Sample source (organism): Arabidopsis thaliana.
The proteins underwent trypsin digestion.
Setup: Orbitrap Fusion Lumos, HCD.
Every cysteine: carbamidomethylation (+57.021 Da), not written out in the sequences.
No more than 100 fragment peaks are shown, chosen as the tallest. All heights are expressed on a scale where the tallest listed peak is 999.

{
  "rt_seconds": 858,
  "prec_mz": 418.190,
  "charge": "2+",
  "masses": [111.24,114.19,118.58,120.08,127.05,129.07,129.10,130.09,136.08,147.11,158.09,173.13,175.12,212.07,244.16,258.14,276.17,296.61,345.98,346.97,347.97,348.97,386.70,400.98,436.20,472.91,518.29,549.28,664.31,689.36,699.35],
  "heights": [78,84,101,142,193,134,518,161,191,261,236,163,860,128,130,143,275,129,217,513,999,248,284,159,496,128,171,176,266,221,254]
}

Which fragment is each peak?
175.12 (y1), 276.17 (y2), 436.20 (y3), 549.28 (y4), 664.31 (y5), 158.09 (y1-NH3)

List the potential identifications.
GNDICTR
Estimated confidence: 99%

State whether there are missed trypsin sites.
No site was missed.

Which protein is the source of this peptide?
Dynamin-related protein 3A (DRP3A, Q8S944), residues 88 to 94 (other genes whose proteins hold it: 7).